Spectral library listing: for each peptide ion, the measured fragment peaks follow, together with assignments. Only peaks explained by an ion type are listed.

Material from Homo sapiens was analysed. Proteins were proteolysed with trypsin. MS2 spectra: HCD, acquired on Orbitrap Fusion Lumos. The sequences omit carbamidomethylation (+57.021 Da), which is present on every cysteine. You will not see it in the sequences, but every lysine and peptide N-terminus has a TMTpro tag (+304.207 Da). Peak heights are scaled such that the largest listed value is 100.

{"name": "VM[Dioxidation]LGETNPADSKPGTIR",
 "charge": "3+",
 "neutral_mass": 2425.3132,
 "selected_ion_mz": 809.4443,
 "mz": [175.118,284.124,305.214,376.288,404.282,526.297,531.832,543.324,567.312,673.391,680.395,737.418,803.455,866.460,967.505,1053.554,1062.656,1081.549,1177.683,1248.719,1345.773,1364.662,1560.858,1746.924],
 "y": [68,16,54,46,96,23,53,93,44,26,27,37,24,40,24,14,87,38,33,19,100,22,18,26],
 "annotation": ["y1","PAD internal","tag ion","a1","b1","y5-NH3","y7++","y5","b2","y10++","b3","b4","PADSK internal","b5","b6","a7","y7","b7","y8","y9","y10","b10","y12","y14"]}
Confidence in the match: high

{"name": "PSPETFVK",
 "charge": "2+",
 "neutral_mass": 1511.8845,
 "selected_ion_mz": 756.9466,
 "mz": [120.080,305.214,451.320,461.305,489.301,550.389,697.458,715.395,798.432,798.505,816.438,935.514,945.499,963.512,1024.598,1034.581,1062.578],
 "y": [27,88,100,25,60,36,28,34,18,33,44,24,14,41,63,14,37],
 "annotation": ["F immonium","tag ion","y1","a2","b2","y2","y3","b4","b5-H2O","y4","b5","a6","b6-H2O","b6","y6","a7","b7"]}
Confidence in the match: very high

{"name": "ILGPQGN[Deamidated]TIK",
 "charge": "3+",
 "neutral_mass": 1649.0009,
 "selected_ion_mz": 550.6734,
 "mz": [226.118,274.103,283.140,305.214,390.303,418.298,419.257,451.319,531.382,564.404,588.403,665.451,780.477,813.514,819.487,837.498,985.562,1068.596],
 "y": [7,3,3,20,7,22,3,100,19,14,43,10,3,6,3,5,2,3],
 "annotation": ["PQ internal","GN[Deamidated]T internal","GPQ internal","tag ion","a1","b1","y5++","y1","b2","y2","b3","y3","y4","b5","y5-H2O","y5","b7","b8-H2O"]}
Confidence in the match: very high